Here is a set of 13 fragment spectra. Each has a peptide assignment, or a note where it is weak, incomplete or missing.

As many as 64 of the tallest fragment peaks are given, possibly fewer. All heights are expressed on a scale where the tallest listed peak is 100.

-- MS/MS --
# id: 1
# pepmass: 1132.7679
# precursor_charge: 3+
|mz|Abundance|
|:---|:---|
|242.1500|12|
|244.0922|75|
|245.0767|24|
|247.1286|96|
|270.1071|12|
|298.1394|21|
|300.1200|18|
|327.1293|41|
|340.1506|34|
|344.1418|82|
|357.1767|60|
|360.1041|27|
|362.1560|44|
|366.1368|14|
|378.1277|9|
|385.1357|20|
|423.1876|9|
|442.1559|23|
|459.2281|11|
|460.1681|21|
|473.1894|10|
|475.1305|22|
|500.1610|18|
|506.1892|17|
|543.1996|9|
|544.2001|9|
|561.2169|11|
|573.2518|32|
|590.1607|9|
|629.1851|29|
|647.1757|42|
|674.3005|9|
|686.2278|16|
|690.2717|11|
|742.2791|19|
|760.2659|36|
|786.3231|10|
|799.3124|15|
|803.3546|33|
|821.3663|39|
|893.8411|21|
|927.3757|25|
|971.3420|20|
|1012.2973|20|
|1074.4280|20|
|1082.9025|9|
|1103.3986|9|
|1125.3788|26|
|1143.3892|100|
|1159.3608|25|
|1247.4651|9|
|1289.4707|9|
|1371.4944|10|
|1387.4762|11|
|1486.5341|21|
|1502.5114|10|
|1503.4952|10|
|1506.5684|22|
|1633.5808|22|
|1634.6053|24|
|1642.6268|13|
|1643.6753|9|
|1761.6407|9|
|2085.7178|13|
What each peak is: 247.1286 = y2 +DI | 362.1560 = y3 +D | 1159.3608 = y10 | 1387.4762 = y12 +DI | 1502.5114 = y13 +D | 357.1767 = b3 +INE | 573.2518 = b5 +TD | 674.3005 = b6 +T | 821.3663 = b7 +F | 344.1418 = y3-H2O | 340.1506 = b3-NH3 | 803.3546 = b7-H2O | 270.1071 = int PGD | 327.1293 = int GPGD | 360.1041 = int DDE | 378.1277 = int FDD | 385.1357 = int PGDD | 460.1681 = int NETD | 473.1894 = int DDEI | 475.1305 = int DDDE | 500.1610 = int PGDDD | 506.1892 = int QFDD
Proposed sequence: INETDTFGPGDDDEIQFDDIGDDDEDIDDI plus a calcium ion in place of two protons (+37.947 Da), site not determined - toss-up

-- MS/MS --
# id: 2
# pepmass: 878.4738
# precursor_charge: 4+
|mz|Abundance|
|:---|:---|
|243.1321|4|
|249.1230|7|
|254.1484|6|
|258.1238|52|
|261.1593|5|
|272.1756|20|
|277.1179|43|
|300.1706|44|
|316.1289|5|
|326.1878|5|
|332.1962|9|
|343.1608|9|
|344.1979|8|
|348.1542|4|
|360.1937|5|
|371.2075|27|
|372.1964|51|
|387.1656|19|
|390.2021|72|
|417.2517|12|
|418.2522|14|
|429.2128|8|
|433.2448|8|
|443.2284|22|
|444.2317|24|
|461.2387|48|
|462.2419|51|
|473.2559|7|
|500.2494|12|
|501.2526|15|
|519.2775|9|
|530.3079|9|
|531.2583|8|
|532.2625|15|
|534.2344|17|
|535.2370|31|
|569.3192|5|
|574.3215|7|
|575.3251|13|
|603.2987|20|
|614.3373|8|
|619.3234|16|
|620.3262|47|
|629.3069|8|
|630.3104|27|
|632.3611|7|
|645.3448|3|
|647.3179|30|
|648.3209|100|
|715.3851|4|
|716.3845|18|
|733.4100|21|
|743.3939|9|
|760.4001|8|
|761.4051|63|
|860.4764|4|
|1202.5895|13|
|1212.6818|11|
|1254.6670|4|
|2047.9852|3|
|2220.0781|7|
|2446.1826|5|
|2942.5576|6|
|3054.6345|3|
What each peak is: none
Proposed sequence: no peptide assigned

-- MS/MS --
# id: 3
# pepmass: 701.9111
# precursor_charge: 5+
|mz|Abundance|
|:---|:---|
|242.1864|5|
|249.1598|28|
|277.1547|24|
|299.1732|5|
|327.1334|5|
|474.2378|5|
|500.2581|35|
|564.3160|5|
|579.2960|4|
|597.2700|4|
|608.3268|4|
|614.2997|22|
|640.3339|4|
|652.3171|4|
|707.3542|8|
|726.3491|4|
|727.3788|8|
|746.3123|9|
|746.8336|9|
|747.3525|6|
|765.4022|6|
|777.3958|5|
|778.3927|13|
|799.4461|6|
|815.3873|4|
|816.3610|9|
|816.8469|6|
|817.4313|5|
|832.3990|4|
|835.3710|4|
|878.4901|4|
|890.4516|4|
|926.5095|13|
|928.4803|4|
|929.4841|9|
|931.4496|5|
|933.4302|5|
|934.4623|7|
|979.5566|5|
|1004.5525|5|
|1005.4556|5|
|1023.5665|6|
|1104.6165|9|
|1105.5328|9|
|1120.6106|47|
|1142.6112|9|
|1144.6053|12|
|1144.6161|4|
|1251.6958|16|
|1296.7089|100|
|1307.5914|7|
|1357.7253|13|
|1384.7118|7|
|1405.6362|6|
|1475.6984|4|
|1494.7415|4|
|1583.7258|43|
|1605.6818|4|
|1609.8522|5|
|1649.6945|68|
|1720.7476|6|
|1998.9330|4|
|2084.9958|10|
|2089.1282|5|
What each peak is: 500.2581 = y4 | 614.2997 = y5 +N | 816.3610 = y14++ | 277.1547 = b2 +IY | 597.2700 = y5-NH3 | 1605.6818 = y30-H2O++ | 249.1598 = a2
Proposed sequence: IYVDAVIN(+0.98)HM(+15.99)C(+57.02)GVGAQAGQSSTC(+57.02)GSYFNPNNR as its M+1 isotope - long shot; IYVDAVINHM(+15.99)C(+57.02)GVGAQAGQ(+0.98)SSTC(+57.02)GSYFNPNNR as its M+1 isotope - long shot; IYVDAVINHM(+15.99)C(+57.02)GVGAQ(+0.98)AGQSSTC(+57.02)GSYFNPNNR as its M+1 isotope - long shot

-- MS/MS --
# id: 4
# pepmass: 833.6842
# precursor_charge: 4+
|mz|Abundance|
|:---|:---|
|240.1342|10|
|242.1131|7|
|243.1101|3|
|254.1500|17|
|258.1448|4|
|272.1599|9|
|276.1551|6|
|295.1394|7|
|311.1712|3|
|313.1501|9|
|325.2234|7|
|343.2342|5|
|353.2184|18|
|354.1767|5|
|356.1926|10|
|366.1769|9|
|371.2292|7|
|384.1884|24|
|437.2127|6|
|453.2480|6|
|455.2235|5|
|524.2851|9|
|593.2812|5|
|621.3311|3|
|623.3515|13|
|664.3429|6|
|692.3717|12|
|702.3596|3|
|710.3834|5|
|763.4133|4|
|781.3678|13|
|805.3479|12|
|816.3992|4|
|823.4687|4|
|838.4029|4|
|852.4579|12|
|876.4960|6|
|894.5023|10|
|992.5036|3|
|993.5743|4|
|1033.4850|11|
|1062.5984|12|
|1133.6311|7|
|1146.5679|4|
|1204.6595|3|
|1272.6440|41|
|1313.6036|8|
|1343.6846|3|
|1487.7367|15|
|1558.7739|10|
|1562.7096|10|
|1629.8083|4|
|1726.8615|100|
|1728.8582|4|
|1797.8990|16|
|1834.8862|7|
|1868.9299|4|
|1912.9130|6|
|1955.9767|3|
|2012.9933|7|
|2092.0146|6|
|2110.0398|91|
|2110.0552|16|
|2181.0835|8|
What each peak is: 276.1551 = y2 +EK | 1272.6440 = y11 | 1343.6846 = y12 +A | 1487.7367 = y14 +GS | 1558.7739 = y15 +A | 1629.8083 = y16 +A | 1726.8615 = y17 +P | 1797.8990 = y18 +A | 1868.9299 = y19 +A | 1955.9767 = y20 +S | 2012.9933 = y21 +G | 2110.0398 = y22 +P | 2181.0835 = y23 +A | 272.1599 = b3 +LAS | 371.2292 = b4 +V | 823.4687 = b10 | 894.5023 = b11 +A | 993.5743 = b12 +V | 258.1448 = y2-H2O | 2092.0146 = y22-H2O | 254.1500 = b3-H2O | 353.2184 = b4-H2O | 876.4960 = b11-H2O | 1062.5984 = b13-H2O | 1133.6311 = b14-H2O | 1204.6595 = b15-H2O | 343.2342 = a4 | 240.1342 = int AAP | 242.1131 = int PGS | 311.1712 = int AAPA | 313.1501 = int APGS | 354.1767 = int PAGGA | 384.1884 = int PGSAA | 453.2480 = int PAGGAV | 455.2235 = int PAAGSA
Proposed sequence: LASVPAGGAVAVSAAPGSAAPAAGSAPAAAEEKK(+57.02)DEK - long shot; LASVPAGGAVAVSAAPGSAAPAAGSAPAAAEEK(+57.02)KDEK - long shot; LASVPAGGAVAVSAAPGSAAPAAGSAPAAAEEKKD(+57.02)EK - long shot; LASVPAGGAVAVSAAPGSAAPAAGSAPAAAEE(+57.02)KKDEK - long shot

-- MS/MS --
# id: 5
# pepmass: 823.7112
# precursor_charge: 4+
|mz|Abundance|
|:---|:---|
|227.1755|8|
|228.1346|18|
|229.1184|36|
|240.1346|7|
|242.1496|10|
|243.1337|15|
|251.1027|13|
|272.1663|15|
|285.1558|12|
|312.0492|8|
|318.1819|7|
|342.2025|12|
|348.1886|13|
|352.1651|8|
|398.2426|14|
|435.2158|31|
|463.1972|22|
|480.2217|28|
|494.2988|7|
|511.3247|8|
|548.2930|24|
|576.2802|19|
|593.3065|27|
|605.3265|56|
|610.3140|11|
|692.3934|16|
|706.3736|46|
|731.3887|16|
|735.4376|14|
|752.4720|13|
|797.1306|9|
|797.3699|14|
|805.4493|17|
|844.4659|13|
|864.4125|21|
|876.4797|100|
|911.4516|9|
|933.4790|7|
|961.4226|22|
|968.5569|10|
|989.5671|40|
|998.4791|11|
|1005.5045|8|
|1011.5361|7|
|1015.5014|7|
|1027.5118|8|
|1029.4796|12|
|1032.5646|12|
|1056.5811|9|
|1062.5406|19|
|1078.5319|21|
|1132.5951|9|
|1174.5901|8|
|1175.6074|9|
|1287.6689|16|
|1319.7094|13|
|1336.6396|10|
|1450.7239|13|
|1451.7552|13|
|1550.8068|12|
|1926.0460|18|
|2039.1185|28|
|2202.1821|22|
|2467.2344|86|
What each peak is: 348.1886 = y4 | 435.2158 = y5 +S | 605.3265 = y7 +GI | 706.3736 = y8 +T | 876.4797 = y10 +GL | 989.5671 = y11 +L | 227.1755 = b2 +IL | 398.2426 = b4 +GN | 511.3247 = b5 +L | 752.4720 = b7 +LQ | 1926.0460 = b18 | 2039.1185 = b19 +L | 2202.1821 = b20 +Y | 494.2988 = b5-NH3 | 735.4376 = b7-NH3 | 285.1558 = int LGN
Proposed sequence: ILGNLLQPPNERPELPSGLYVLGLTGISGSGK as its M+2 isotope - very likely

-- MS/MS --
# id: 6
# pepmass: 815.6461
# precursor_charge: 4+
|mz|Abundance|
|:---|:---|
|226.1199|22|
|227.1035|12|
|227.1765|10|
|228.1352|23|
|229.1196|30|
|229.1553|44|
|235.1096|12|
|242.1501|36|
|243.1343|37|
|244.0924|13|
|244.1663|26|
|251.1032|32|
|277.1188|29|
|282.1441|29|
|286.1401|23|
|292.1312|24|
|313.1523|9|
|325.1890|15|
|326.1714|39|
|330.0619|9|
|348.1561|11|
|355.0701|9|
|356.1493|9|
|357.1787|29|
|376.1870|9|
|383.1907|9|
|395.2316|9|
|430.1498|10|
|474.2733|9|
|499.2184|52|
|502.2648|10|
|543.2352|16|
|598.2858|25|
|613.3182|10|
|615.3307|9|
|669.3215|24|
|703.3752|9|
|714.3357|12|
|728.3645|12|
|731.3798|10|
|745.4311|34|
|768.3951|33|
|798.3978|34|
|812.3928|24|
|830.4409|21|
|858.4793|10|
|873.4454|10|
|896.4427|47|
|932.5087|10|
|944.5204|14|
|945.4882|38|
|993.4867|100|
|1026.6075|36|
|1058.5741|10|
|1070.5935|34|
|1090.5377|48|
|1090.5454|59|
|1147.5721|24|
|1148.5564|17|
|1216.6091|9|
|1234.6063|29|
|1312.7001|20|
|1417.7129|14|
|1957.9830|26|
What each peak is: 613.3182 = y5 | 896.4427 = y8 +PAD | 993.4867 = y9 +P | 1090.5377 = y10 +P | 1147.5721 = y11 +G | 1234.6063 = y12 +S | 251.1032 = b2 +SY | 812.3928 = b7 | 1216.6091 = y12-H2O | 313.1523 = int PSQ | 357.1787 = int ADVA | 499.2184 = int PSQAD | 598.2858 = int PSQADV
Proposed sequence: SYIEGYVPSQADVAVFEAVSGPPPADLC(+57.02)HAL - very likely

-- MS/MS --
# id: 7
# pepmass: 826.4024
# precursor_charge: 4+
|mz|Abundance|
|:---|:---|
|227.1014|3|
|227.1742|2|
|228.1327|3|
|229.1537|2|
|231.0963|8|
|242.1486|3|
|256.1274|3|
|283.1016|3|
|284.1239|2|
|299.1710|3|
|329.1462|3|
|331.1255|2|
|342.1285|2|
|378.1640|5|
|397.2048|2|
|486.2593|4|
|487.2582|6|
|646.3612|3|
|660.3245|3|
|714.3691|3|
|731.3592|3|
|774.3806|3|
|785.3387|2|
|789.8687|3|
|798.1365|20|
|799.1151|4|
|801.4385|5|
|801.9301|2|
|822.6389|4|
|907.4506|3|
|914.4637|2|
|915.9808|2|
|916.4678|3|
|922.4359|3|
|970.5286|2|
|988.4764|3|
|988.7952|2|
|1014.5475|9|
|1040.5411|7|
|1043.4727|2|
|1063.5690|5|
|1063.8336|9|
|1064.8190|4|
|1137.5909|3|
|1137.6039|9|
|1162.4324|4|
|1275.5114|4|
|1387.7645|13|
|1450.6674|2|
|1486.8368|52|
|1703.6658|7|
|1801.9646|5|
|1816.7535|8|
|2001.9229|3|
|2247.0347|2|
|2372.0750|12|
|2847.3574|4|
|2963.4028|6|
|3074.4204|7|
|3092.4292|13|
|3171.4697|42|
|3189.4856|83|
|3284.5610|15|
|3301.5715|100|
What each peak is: 1063.5690 = y9 | 1387.7645 = y12 +PAR | 1486.8368 = y13 +V | 801.4385 = y14++ +D | 1801.9646 = y16 +SL | 1014.5475 = y18++ +PE | 2963.4028 = y25 | 988.4764 = y25+++ | 3092.4292 = y26 +E | 3189.4856 = y27 +P | 1063.8336 = y27+++ | 1275.5114 = b10 | 1816.7535 = b15 | 3074.4204 = y26-H2O | 3171.4697 = y27-H2O | 227.1014 = int PE
Proposed sequence: IPEDEIWQPEPESLDVPARPITSTFLER plus a calcium ion in place of two protons (+37.947 Da), site not determined - toss-up

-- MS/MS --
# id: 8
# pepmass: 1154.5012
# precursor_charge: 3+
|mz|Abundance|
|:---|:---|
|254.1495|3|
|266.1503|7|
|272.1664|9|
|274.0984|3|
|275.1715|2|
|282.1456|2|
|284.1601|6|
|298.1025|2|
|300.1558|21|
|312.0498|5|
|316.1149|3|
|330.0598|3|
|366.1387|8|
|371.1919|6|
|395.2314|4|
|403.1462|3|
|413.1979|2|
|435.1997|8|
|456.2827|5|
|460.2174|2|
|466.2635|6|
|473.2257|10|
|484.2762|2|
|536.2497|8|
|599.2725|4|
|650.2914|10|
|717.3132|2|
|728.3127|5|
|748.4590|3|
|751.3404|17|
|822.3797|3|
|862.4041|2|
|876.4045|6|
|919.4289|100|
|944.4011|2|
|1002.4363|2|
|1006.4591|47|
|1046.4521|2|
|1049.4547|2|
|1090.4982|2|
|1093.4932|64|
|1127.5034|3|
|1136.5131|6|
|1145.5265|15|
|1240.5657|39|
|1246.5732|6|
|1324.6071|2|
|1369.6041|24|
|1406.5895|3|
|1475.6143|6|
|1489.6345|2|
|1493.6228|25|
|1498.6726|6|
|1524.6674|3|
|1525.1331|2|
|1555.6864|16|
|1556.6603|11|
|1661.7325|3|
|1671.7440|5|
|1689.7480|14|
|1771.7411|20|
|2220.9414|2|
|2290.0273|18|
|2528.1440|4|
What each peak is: 275.1715 = y3 +GAK | 435.1997 = y4 +C(+57.02) | 536.2497 = y5 +T | 650.2914 = y6 +N | 751.3404 = y7 +T | 822.3797 = y8 +A | 919.4289 = y9 +P | 460.2174 = y9++ | 1006.4591 = y10 +S | 1093.4932 = y11 +S | 1240.5657 = y12 +F | 1369.6041 = y13 +E | 1555.6864 = y15 +GE | 1771.7411 = y17 +SE | 300.1558 = b3 +EGI | 484.2762 = b5 +LA | 1145.5265 = b10 | 1246.5732 = b11 +T | 1406.5895 = b12 +C(+57.02) | 1493.6228 = b13 +S | 1689.7480 = b15 +PV | 1046.4521 = b19++ | 2220.9414 = b20 +E | 282.1456 = b3-H2O | 395.2314 = b4-H2O | 466.2635 = b5-H2O | 1127.5034 = b10-H2O | 1475.6143 = b13-H2O | 1671.7440 = b15-H2O | 944.4011 = b17-H2O++ | 456.2827 = a5 | 266.1503 = int SPV-H2O | 284.1601 = int SPV | 298.1025 = int EGE-H2O | 316.1149 = int EGE | 371.1919 = int SPVS | 403.1462 = int SEGE
Proposed sequence: EGILADC(+57.02)EKETC(+57.02)SPVSEGEEFSSPATNTC(+57.02)GAK as its M+1 isotope - near certain

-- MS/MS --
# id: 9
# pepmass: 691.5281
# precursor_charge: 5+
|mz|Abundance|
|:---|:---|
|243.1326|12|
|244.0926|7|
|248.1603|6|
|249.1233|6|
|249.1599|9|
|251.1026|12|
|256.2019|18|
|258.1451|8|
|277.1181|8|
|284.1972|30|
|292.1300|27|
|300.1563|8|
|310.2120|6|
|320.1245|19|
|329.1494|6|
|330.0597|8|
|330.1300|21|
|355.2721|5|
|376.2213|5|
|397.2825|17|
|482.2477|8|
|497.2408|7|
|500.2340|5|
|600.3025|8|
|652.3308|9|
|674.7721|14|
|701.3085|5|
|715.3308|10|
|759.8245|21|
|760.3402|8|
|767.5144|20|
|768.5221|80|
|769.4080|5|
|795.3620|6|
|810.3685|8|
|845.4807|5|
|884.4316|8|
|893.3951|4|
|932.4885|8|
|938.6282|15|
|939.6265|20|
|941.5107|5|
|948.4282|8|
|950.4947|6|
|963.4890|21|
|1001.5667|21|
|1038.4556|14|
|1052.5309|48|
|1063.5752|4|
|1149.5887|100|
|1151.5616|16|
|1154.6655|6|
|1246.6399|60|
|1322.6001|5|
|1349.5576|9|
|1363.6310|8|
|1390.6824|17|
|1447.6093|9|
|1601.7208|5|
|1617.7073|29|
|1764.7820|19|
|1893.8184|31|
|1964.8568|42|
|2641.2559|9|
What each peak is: 769.4080 = y6 | 884.4316 = y7 +D | 1052.5309 = y9 +PA | 1149.5887 = y10 +P | 1246.6399 = y11 +P | 652.3308 = y12++ +G | 1390.6824 = y13 +S | 251.1026 = b2 +SY | 1447.6093 = b13 | 1617.7073 = b15 +AV | 1764.7820 = b16 +F | 1893.8184 = b17 +E | 1964.8568 = b18 +A | 258.1451 = int AVS | 300.1563 = int EAV
Proposed sequence: SYIEGYVPSQADVAVFEAVSGPPPADLC(+57.02)HALR and a calcium ion in place of two protons (+37.947 Da), position not fixed by the fragments - toss-up

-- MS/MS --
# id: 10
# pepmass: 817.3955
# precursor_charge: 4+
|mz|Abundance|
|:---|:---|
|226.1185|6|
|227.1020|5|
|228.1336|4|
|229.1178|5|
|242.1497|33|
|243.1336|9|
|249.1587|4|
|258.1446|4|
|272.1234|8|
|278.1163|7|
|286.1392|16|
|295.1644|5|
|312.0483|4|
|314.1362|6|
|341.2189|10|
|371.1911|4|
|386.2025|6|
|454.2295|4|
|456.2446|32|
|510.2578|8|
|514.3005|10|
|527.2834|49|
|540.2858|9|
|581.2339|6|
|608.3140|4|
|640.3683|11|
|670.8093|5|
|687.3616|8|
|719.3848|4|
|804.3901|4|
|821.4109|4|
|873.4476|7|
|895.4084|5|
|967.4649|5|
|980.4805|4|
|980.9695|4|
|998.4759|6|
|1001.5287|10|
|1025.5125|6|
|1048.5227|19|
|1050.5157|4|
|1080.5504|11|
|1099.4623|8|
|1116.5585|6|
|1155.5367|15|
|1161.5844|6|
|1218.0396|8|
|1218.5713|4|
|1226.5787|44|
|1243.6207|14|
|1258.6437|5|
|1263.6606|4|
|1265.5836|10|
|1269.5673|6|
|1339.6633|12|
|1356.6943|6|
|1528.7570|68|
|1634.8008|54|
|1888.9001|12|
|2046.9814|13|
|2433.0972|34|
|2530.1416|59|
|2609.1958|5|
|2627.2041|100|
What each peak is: 540.2858 = y4 | 687.3616 = y5 +F | 873.4476 = y6 +W | 1001.5287 = y7 +K | 1116.5585 = y8 +D | 608.3140 = y9++ +V | 1528.7570 = y12 +PTD | 510.2578 = y12+++ | 821.4109 = y13++ +L | 1888.9001 = y15 +C(+57.02)S | 980.4805 = y16++ +A | 2046.9814 = y17 +S | 2433.0972 = y20 +PC(+57.02)E | 2530.1416 = y21 +P | 1265.5836 = y21++ | 2627.2041 = y22 +P | 242.1497 = b2 +(+57.02)-AI | 341.2189 = b3 +V | 456.2446 = b4 +D | 527.2834 = b5 +A | 640.3683 = b6 +L | 258.1446 = y2-NH3 | 386.2025 = y3-NH3 | 2609.1958 = y22-H2O | 286.1392 = int VDA | 314.1362 = int PTD
Proposed sequence: (+57.02)-AIVDALPPPC(+57.02)ESAC(+57.02)SLPTDVDKWFHQQK - likely

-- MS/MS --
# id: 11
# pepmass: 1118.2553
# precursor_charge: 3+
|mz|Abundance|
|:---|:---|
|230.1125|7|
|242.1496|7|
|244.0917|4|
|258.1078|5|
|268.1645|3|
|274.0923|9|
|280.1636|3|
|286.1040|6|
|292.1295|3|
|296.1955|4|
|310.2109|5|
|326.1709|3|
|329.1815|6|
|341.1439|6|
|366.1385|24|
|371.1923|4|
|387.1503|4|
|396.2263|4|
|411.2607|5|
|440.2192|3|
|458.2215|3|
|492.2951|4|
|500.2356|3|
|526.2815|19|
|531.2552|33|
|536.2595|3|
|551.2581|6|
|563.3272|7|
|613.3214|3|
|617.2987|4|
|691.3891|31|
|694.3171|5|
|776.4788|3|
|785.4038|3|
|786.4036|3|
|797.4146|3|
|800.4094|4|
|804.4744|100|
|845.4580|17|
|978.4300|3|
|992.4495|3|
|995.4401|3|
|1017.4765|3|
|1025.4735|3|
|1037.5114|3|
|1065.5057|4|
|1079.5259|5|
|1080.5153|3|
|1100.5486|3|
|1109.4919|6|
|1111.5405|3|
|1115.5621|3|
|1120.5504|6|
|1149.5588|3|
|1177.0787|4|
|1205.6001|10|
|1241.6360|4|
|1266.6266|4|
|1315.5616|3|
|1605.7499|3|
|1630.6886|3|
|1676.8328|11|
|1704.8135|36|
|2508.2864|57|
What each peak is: 536.2595 = y5 | 845.4580 = y8 +PIV | 492.2951 = b4 | 563.3272 = b5 +A | 691.3891 = b6 +Q | 804.4744 = b7 +I | 786.4036 = b14++ | 2508.2864 = b23 | 1266.6266 = y24-NH3++ | 613.3214 = b11-NH3++ | 1111.5405 = b20-NH3++ | 776.4788 = a7 | 242.1496 = int IQ | 310.2109 = int VPI | 329.1815 = int ITN | 411.2607 = int PIVT
Proposed sequence: LIQHAQIPPEDSEIITNMAHLGVPIVTDSTL - toss-up

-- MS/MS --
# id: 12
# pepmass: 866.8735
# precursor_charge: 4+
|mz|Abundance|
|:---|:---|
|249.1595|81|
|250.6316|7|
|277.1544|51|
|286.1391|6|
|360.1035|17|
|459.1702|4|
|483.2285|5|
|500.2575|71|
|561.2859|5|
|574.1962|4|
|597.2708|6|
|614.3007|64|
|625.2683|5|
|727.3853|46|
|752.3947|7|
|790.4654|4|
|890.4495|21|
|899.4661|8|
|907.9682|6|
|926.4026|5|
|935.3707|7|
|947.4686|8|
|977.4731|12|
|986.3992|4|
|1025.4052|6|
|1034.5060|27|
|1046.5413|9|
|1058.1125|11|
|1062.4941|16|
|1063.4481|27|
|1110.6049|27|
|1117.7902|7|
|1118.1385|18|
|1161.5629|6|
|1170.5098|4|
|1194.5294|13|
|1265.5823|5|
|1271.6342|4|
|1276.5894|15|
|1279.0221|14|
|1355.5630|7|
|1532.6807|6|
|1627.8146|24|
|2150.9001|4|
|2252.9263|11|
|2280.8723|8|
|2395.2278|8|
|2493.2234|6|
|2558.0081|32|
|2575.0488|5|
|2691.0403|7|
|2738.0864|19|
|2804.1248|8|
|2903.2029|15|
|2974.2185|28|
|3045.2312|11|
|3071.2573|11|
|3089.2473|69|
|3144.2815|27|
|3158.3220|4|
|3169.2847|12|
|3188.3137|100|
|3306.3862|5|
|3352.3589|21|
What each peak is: none
Proposed sequence: no reliable match

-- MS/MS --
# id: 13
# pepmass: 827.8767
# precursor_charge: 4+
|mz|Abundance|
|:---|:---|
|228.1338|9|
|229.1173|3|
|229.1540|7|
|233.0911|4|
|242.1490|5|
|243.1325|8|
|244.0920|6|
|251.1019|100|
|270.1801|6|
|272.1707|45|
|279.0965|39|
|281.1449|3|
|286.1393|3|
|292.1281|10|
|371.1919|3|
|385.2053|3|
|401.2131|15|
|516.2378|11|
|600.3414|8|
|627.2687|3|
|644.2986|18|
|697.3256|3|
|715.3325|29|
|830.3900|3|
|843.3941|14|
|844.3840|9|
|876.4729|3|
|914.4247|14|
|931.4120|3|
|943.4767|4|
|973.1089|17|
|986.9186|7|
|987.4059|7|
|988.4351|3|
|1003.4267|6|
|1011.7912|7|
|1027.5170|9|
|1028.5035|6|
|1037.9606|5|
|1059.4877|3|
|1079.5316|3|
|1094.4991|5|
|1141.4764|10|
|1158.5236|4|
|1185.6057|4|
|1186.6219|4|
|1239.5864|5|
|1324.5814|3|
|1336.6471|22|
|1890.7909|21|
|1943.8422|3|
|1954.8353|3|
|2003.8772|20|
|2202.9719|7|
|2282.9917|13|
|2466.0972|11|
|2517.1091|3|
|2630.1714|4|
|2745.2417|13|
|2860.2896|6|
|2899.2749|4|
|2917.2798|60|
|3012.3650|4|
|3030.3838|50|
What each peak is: none
Proposed sequence: none found

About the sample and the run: Sample source (organism): Mus musculus. Protease for the digest: trypsin. The spectra were recorded on timsTOF. Fragment m/z values are singly charged equivalents where a charge could be assigned, and as recorded otherwise.